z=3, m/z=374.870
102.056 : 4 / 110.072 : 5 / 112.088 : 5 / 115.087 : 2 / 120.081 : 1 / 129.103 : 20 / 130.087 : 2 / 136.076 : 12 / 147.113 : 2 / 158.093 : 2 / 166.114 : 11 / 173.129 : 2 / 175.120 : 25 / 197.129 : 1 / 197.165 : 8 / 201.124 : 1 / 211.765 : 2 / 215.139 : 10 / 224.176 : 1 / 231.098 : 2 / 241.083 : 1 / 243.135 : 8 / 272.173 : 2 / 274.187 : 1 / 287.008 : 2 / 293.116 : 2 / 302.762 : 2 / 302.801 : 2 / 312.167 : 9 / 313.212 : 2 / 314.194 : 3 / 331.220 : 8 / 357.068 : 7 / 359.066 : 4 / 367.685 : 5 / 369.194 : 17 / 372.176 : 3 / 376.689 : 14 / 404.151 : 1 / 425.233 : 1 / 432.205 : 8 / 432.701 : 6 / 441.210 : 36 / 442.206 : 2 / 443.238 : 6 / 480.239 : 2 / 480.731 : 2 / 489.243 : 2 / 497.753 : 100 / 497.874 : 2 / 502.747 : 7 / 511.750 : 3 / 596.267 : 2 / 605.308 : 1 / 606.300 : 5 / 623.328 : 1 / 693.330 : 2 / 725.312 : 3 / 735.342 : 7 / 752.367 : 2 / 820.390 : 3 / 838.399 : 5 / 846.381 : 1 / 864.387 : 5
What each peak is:
- 175.120: y1
- 331.220: y2
- 166.114: y2^2
- 623.328: y4
- 312.167: y4^2
- 752.367: y5
- 376.689: y5^2
- 441.210: y6^2
- 497.753: y7^2
- 158.093: y1-NH3
- 313.212: y2-H2O
- 314.194: y2-NH3
- 443.238: y3-NH3
- 606.300: y4-NH3
- 735.342: y5-NH3
- 367.685: y5-H2O^2
- 864.387: y6-NH3
- 432.205: y6-H2O^2
- 432.701: y6-NH3^2
- 489.243: y7-NH3^2
- 224.176: b2-H2O
- 369.194: precursor-NH3^3
- 215.139: int LE-CO
- 243.135: int LE
- 293.116: int EY
- 372.176: int LEE
- 102.056: Imm-E
- 112.088: Imm-R-NH3
- 136.076: Imm-Y
Suggested sequence: KLEEYERR
Est. probability: 99%
Other contenders: none close
Monoisotopic mass: 1121.5829 Da
Bonds covered: 6 of 7

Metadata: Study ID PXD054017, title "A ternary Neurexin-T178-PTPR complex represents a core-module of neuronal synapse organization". The study's record names Mus musculus and Rattus norvegicus. The peptides result from digestion with trypsin. Frag. method: HCD.